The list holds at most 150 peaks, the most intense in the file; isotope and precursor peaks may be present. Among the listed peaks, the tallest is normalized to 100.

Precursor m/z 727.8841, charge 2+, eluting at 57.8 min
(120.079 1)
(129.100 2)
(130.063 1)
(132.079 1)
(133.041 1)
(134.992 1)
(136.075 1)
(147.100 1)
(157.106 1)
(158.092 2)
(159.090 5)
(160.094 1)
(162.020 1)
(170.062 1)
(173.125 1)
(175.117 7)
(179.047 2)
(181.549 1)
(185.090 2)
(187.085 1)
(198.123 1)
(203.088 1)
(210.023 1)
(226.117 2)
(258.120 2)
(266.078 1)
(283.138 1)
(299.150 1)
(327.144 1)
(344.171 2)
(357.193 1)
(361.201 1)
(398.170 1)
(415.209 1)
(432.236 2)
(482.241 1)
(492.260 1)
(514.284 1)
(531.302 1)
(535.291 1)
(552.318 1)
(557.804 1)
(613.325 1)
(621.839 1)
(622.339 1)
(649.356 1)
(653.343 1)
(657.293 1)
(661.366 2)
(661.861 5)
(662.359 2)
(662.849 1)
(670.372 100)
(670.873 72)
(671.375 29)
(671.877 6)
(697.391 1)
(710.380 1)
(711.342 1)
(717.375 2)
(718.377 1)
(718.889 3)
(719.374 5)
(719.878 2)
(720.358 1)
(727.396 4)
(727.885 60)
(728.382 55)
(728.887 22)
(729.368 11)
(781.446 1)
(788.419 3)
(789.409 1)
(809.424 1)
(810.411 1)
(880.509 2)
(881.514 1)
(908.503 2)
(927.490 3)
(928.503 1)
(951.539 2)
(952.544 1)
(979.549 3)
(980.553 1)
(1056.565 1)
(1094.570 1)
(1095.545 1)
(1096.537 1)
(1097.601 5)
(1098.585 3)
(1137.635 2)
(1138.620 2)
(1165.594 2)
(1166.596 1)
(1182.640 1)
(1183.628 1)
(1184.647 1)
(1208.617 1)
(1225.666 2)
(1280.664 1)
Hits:
1) DPQGIRAWVAWR: almost certain, 99%
Calculated mass: 1453.7579 Da
Precursor error: -2.9 ppm
Share of listed intensity explained: 84%
Bond coverage: 9 of 11
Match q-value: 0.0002
Protein match: Lysozyme C (LYZ, P61626)
Species: Homo sapiens
Neutral mass: 1453.754 Da
Ions assigned:
y11++: 670.372
y11++ M+1: 670.873
p++: 727.885
p++ M+1: 728.382
y11++ M+2: 671.375
p++ M+2: 728.887
y1: 175.117
y11++ M+3: 671.877
y11-NH3++: 661.861
immonium W: 159.090
y9-NH3: 1097.601
p-NH3++: 719.374
y6: 788.419
p-H2O++: 718.889
y7-NH3: 927.490
y11-NH3++ M+1: 662.359
p-NH3++ M+1: 719.878
internal-PQ: 226.117
y2-NH3: 344.171
y5: 717.375
y3: 432.236
y10-NH3: 1225.666
a2: 185.090
y1-NH3: 158.092
internal-PQG: 283.138
y3-NH3: 415.209
b10: 1094.570
y4: 531.302
b4: 398.170
y2: 361.201
y5 M+1: 718.377
y10-NH3++: 613.325
y10++ M+1: 622.339
b11: 1280.664
internal-PQ-CO: 198.123
y10++: 621.839
internal-AWV: 357.193
immonium W M+1: 160.094
y4-NH3: 514.284

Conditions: The sample was prepared from Homo sapiens. Undigested sample; no protease applied. Fragmentation was carried out by HCD, with Orbitrap Eclipse as the instrument.